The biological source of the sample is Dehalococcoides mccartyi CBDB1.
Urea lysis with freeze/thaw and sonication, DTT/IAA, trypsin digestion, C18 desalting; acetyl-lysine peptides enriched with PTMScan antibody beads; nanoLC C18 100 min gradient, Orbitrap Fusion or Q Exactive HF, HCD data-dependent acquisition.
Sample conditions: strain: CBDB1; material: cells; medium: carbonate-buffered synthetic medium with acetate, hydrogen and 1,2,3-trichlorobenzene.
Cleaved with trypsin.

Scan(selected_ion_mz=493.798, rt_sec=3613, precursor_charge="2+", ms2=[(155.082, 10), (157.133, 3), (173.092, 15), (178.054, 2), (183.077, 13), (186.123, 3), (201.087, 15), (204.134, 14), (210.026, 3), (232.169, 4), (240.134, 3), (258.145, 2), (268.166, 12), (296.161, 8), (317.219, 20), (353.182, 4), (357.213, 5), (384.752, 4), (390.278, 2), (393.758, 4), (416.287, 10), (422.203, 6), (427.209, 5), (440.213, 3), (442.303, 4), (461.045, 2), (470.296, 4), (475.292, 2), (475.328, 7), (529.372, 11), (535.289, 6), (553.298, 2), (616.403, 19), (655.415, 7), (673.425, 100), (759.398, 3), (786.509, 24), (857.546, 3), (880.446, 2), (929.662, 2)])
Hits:
#1 EAIGSLVLGK (0.99)
Molecular formula: C44H79N11O14
Theoretical neutral mass: 985.5808 Da
Explained intensity: 78%
Backbone bonds with an ion: 8 of 9
Protein match: Anthranilate phosphoribosyltransferase (trpD, Q3ZZ15)
Residues: 4-13
Neutral mass: 985.581 Da
Order not shown by the fragments: G9-K10
Labelled peaks:
673.425	y7
786.509	y8
317.219	y3
616.403	y6
201.087	b2
173.092	a2
204.134	y2
183.077	b2-H2O
529.372	y5
416.287	y4
296.161	b3-H2O
655.415	y7-H2O
357.213	internal GSLV
384.752	y8-H2O^2+
353.182	b4-H2O
393.758	y8^2+
240.134	internal IGS-H2O
857.546	y9
440.213	b5-H2O
186.123	y2-H2O
553.298	b6-H2O
258.145	internal IGS